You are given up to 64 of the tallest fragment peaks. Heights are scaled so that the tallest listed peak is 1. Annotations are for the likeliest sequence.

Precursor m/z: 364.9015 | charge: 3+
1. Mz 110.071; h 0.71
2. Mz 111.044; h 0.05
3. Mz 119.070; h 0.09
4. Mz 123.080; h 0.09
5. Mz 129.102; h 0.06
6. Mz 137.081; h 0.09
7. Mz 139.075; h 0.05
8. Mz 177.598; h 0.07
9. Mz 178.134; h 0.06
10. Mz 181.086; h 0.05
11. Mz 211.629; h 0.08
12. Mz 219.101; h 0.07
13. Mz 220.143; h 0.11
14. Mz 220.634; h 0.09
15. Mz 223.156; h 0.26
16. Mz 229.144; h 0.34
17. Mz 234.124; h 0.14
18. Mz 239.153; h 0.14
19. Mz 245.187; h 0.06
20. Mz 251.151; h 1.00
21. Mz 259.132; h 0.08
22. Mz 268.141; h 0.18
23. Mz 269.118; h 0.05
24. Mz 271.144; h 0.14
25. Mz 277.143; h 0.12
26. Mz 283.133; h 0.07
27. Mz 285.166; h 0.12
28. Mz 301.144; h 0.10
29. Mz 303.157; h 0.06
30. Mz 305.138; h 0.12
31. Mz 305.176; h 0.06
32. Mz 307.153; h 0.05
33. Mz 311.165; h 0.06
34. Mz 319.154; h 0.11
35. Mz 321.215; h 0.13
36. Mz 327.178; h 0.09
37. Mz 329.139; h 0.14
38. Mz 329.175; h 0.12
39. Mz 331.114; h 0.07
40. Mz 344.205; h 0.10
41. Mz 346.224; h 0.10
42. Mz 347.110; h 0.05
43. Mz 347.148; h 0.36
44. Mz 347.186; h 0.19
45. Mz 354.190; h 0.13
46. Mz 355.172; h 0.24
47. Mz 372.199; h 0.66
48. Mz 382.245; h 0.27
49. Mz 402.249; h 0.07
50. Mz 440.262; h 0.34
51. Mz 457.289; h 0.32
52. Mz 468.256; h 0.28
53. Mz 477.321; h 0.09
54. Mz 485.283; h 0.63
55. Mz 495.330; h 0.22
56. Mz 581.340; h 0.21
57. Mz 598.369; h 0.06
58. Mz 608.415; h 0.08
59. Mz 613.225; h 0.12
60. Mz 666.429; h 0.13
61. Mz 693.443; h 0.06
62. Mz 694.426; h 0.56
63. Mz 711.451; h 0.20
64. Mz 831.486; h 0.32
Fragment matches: 245.187 y2+, 382.245 y3+, 495.330 y4+, 608.415 y5+, 285.166 b2+, 372.199 b3+, 485.283 b4+, 598.369 b5+, 711.451 b6+, 477.321 y4-H2O+, 268.141 b2-NH3+, 354.190 b3-H2O+, 355.172 b3-NH3+, 177.598 b3-H2O++, 468.256 b4-NH3+, 581.340 b5-NH3+, 693.443 b6-H2O+, 694.426 b6-NH3+, 831.486 b7-NH3+, 344.205 a3+, 457.289 a4+, 223.156 int(LH-CO), 251.151 int(LH), 110.071 imm(H)
Possible identities:
- QRSIILHLI [99%]
Mods: none
Chemical formula: C50H89N15O12
Calculated mass: 1091.6815 Da
Error: +1.1 ppm
Share of listed intensity explained: 61%
Organism: Homo sapiens

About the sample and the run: organism=Homo sapiens. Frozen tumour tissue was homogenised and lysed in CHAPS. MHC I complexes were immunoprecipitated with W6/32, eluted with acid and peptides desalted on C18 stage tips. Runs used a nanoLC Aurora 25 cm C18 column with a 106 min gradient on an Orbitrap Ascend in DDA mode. Experimental condition: material: primary tumor tissue (colon); clinical group: colorectal adenocarcinoma; extract: HLA class I peptides (W6/32 immunoprecipitation). No digest: the peptides were measured without adding a protease. Instrument | Orbitrap Ascend.